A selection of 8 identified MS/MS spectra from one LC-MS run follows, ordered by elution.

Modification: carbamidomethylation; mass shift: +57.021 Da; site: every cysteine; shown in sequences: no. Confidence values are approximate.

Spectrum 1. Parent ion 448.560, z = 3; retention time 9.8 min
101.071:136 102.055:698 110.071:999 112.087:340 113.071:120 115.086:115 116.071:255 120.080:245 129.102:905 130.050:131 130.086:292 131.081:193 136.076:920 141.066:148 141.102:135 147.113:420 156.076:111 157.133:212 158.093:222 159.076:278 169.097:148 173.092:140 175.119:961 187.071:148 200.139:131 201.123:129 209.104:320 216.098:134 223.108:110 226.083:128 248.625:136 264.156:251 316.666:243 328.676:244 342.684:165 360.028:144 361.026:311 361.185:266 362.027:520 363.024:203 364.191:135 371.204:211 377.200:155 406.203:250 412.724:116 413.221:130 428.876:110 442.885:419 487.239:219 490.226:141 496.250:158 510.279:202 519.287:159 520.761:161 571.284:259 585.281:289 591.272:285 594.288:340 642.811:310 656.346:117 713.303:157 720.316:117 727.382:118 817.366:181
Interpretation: RVDRPETEGER 99%
Theoretical neutral mass: 1342.6589 Da; Intensity explained: 35%; Observed mass: 1342.658 Da; Order taken from the database: V2-D3
Peaks accounted for: y1 at 175.119; imm. E at 102.055; precursor-NH3³⁺ at 442.885; y10²⁺ at 594.288; imm. R-NH3 at 112.087; b10²⁺ at 585.281; y5 at 591.272; y3 at 361.185; b4²⁺ at 264.156; b2-NH3²⁺ at 120.080; y1-NH3 at 158.093; y8²⁺ at 487.239; b3 at 371.204; b4-NH3 at 510.279; y7 at 817.366; b9²⁺ at 520.761; b6²⁺ at 377.200; y4 at 490.226; y6 at 720.316

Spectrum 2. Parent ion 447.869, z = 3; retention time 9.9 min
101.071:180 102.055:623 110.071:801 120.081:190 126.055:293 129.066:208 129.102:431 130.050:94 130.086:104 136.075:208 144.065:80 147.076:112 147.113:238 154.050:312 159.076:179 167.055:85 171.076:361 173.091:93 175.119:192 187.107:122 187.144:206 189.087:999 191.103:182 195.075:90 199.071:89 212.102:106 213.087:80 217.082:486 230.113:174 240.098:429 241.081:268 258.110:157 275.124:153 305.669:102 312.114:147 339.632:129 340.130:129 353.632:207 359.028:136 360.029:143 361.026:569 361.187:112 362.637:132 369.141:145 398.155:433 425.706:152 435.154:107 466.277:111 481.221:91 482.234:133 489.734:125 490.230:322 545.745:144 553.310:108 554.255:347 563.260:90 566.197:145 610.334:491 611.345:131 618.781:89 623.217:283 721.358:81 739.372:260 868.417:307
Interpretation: SEEQEEGSYRK 99%
Theoretical neutral mass: 1340.5844 Da; Intensity explained: 43%; Observed mass: 1340.585 Da; Order taken from the database: S1-E2, E3-Q4, Y9-R10
Peaks accounted for: a2 at 189.087; imm. E at 102.055; y5 at 610.334; b2 at 217.082; y1-H2O at 129.102; y9-H2O²⁺ at 554.255; y8-NH3²⁺ at 490.230; y7 at 868.417; y6 at 739.372; y1 at 147.113; imm. Y at 136.075; imm. Q at 101.071; y7-H2O²⁺ at 425.706; y8-H2O²⁺ at 489.734; y6-H2O²⁺ at 361.187; y3 at 466.277; y4 at 553.310; y1-NH3 at 130.086; y5²⁺ at 305.669; y9²⁺ at 563.260; y10-H2O²⁺ at 618.781; b2-H2O at 199.071; y6-H2O at 721.358

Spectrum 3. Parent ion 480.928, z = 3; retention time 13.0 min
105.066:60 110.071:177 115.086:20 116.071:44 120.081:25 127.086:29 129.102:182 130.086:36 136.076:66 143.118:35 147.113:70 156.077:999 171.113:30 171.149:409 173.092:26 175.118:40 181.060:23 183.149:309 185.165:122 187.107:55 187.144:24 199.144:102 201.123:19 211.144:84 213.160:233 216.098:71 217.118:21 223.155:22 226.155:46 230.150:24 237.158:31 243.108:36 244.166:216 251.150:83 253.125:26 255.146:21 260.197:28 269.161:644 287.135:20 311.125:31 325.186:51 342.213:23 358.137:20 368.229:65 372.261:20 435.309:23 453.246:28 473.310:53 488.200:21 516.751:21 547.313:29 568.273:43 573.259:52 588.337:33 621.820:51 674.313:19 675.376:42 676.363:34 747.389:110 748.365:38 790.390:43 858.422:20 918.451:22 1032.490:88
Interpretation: VVPINQDSDTKPK 99%
Theoretical neutral mass: 1439.7620 Da; Intensity explained: 29%; Observed mass: 1439.762 Da; Order taken from the database: P3-I4, D7-S8
Peaks accounted for: a2 at 171.149; y2 at 244.166; y1-H2O at 129.102; b2 at 199.144; y9 at 1032.490; y1 at 147.113; y4 at 473.310; int. PIN at 325.186; y11²⁺ at 621.820; y2-H2O at 226.155; y7 at 790.390; int. PINQD at 568.273; y1-NH3 at 130.086; y5 at 588.337; y4²⁺ at 237.158; int. PINQ at 453.246; y8 at 918.451; y9²⁺ at 516.751; y3 at 372.261; int. NQD at 358.137

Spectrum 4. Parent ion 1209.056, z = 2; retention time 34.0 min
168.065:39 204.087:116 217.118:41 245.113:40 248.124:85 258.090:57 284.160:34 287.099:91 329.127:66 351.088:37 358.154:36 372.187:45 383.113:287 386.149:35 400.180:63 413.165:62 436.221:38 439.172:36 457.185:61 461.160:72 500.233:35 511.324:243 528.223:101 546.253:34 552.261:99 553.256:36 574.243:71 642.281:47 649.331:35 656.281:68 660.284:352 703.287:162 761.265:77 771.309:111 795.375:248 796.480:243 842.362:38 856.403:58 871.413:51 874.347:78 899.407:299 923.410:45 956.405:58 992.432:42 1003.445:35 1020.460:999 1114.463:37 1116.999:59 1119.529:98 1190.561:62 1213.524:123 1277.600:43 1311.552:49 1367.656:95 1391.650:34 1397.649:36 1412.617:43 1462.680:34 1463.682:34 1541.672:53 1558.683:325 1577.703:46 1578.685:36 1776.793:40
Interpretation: LAPCAGAAQDANSAVPGGCCTQIK 90%
Theoretical neutral mass: 2416.0933 Da; Intensity explained: 32%; Observed mass: 2416.097 Da; Order taken from the database: L1-A2, P3-A7, A8-Q9, G17-C19, C20-K24
Peaks accounted for: y9 at 1020.460; int. PCAGAA at 528.223; b6-H2O at 552.261; y10 at 1119.529; int. APC at 329.127; y11 at 1190.561; int. PCAGA at 457.185; y22²⁺ at 1116.999; y15 at 1577.703; y8 at 923.410; int. NSAV at 372.187; y12 at 1277.600; y17 at 1776.793; b15 at 1397.649; y5 at 649.331; int. PCAG at 386.149; y9-NH3 at 1003.445; y13 at 1391.650; y14 isotope at 1463.682; y14 at 1462.680

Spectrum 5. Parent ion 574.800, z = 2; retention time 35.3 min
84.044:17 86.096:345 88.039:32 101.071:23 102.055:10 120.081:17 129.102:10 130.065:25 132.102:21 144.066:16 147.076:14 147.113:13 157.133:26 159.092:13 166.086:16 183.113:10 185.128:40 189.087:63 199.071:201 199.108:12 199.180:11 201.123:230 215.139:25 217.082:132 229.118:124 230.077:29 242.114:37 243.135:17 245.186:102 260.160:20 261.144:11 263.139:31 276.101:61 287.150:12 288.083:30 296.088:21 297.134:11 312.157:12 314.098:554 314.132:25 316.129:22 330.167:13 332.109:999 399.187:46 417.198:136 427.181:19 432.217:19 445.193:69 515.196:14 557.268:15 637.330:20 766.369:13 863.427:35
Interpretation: LATPELEYGR 90%
Theoretical neutral mass: 1147.5873 Da; Intensity explained: 14%; Observed mass: 1147.585 Da; Order taken from the database: L1-A2, L6-R10
Peaks accounted for: imm. L/I at 86.096; b2 at 185.128; y7 at 863.427; a2 at 157.133; y5 at 637.330; y7²⁺ at 432.217; imm. E-H2O at 84.044; y6 at 766.369; imm. E at 102.055

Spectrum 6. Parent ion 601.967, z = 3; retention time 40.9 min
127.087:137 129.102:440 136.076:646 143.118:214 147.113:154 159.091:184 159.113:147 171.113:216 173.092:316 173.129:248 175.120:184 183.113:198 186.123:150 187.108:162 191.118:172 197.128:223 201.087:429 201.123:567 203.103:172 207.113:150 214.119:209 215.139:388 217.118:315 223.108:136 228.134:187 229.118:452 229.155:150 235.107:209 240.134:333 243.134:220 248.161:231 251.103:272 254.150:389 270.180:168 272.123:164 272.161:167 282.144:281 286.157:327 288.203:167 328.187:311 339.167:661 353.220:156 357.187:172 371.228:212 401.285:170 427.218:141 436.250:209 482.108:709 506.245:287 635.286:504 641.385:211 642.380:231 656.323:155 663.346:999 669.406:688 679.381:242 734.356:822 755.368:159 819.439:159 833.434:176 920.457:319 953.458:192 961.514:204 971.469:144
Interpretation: AEEKPTVESVVEEETK 99%
Theoretical neutral mass: 1802.8786 Da; Intensity explained: 26%; Observed mass: 1802.879 Da; Order taken from the database: A1-E2, E3-T6, V7-E8
Peaks accounted for: y6 at 734.356; y5 at 635.286; y1-H2O at 129.102; b2 at 201.087; y8 at 920.457; a2 at 173.092; int. VVE at 328.187; y4 at 506.245; y2 at 248.161; b9-H2O at 953.458; y7 at 833.434; b6 at 656.323; y1 at 147.113; b9 at 971.469; int. PTVE at 427.218

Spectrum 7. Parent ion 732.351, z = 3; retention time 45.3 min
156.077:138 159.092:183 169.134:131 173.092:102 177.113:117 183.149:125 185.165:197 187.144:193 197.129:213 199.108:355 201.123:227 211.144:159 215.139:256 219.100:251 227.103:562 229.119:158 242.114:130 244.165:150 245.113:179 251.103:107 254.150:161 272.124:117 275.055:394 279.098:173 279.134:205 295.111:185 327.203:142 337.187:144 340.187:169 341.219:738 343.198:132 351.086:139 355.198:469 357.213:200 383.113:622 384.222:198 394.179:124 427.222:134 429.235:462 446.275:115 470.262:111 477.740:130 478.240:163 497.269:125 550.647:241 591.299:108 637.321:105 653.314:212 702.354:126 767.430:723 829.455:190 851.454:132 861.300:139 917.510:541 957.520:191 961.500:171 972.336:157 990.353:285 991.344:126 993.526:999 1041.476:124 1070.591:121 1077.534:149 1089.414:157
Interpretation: TAGEEEEDEVIPEPTVEPPK 90%
Theoretical neutral mass: 2194.0165 Da; Intensity explained: 30%; Observed mass: 2194.031 Da; Order taken from the database: T1-A2, G3-D8, P12-E13, P14-V16, P19-K20
Peaks accounted for: y9 at 993.526; y3 at 341.219; y7 at 767.430; b9 at 990.353; int. PEPTVE at 653.314; y7²⁺ at 384.222; int. IPE at 340.187; b9-H2O at 972.336; b10 at 1089.414; y2 at 244.165; b8 at 861.300; int. EPTV at 427.222; y9²⁺ at 497.269; y4 at 470.262; b2 at 173.092

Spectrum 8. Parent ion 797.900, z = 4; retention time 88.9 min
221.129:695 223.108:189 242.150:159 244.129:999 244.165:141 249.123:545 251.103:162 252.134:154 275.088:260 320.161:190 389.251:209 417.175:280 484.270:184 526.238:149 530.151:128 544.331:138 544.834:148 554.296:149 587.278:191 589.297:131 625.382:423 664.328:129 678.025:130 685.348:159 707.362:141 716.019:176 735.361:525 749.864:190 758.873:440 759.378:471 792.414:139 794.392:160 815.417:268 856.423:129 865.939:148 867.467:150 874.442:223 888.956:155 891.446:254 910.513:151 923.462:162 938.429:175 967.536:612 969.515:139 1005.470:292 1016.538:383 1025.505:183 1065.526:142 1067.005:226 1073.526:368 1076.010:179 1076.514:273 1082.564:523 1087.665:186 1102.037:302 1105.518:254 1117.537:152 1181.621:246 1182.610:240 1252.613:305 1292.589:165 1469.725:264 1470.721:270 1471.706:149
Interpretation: TFAPATVANLGPGFDFLGCAVDGLGDHVTLR 90%
Theoretical neutral mass: 3187.5761 Da; Intensity explained: 42%; Observed mass: 3187.571 Da; Order taken from the database: T1-F2, P4-T6, V7-L10, P12-L17, G18-A20, L24-D26, H27-V28, T29-R31
Peaks accounted for: a2 at 221.129; y9 at 967.536; b2 at 249.123; y14²⁺ at 735.361; y10 at 1082.564; y5 at 625.382; y20²⁺ at 1073.526; y21²⁺ at 1102.037; int. PGFD at 417.175; y29²⁺ at 1470.721; y14 at 1469.725; y11 at 1181.621; y3 at 389.251; b3 at 320.161; y9²⁺ at 484.270; y20³⁺ at 716.019; y8 at 910.513; int. PATVAN at 554.296; y10-NH3 at 1065.526; b10-NH3 at 969.515; b6 at 589.297; b9-NH3 at 856.423

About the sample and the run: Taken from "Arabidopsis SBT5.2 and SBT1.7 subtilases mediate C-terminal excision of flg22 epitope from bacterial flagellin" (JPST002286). The study sought Arabidopsis apoplastic proteases that cleave bacterial flagellin at the C-terminus of the flg22 epitope. Proteins secreted into submerged culture medium were separated by native two-dimensional electrophoresis, active gel pieces were found with a fluorescence-quenching substrate and identified by in-gel digestion proteomics. Flagellin digests made with medium from wild-type and subtilase mutant plants were compared, and the leaf apoplast proteome was compared with the submerged culture medium proteome. Sample details: organism: Arabidopsis thaliana; strain: Columbia; material: leaf apoplastic fluid; genotype: wild type; extract: Lys-C/trypsin digest. Proteins were proteolysed with trypsin. The instrument was Q Exactive, and the fragmentation method was HCD.